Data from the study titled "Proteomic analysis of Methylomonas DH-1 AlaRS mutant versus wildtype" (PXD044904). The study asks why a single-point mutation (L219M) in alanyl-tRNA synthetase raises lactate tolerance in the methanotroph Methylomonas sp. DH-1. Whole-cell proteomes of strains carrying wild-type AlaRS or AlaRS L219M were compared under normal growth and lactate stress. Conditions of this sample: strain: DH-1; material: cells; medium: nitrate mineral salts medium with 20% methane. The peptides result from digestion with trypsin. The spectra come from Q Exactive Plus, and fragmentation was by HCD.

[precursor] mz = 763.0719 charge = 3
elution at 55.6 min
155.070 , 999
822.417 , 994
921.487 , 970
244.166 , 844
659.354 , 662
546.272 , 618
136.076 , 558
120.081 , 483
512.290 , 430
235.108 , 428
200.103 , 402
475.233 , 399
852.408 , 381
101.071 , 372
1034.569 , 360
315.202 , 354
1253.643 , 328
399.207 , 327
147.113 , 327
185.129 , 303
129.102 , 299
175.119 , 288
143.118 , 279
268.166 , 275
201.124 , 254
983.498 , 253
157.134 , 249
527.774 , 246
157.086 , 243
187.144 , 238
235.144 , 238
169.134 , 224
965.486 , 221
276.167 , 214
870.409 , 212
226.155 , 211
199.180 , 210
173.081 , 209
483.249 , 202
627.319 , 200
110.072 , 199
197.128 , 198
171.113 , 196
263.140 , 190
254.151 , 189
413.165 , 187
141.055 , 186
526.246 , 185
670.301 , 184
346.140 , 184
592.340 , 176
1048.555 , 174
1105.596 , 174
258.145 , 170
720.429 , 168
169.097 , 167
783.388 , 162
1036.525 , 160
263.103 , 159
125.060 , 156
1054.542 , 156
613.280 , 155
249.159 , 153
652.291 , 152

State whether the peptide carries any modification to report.
Yes, this peptide carries carbamidomethylation on C19.

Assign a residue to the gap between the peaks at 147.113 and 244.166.
That is a gap of 97.053, so it matches proline (P) (residue mass 97.053).

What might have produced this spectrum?
LGSPEGELSLAQAIVYLAC(+57.02)APK (confidence 99%)

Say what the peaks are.
101.071: immonium Q, 129.102: y(1)-H2O, 136.076: immonium Y, 143.118: a(2), 147.113: y(1), 157.134: internal-LA-CO, 169.097: internal-AP, 171.113: b(2), 185.129: internal-LA, 200.103: internal-AQ, 201.124: internal-LS, 226.155: y(2)-H2O, 235.144: internal-VY-CO, 244.166: y(2), 258.145: b(3), 263.140: internal-VY, 315.202: y(3), 413.165: internal-PEGE, 475.233: y(4), 526.246: internal-PEGEL, 546.272: y(5), 613.280: internal-PEGELS, 652.291: b(7)-H2O, 659.354: y(6), 670.301: b(7), 783.388: b(8), 822.417: y(7), 852.408: b(9)-H2O, 921.487: y(8), 965.486: b(10)-H2O, 983.498: b(10), 1034.569: y(9), 1036.525: b(11)-H2O, 1054.542: b(11), 1253.643: b(13)

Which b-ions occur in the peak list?
b2, b3, b7, b8, b10, b11 and b13.

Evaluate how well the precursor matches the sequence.
The calculated m/z is 763.0716, so the error is +0.4 ppm.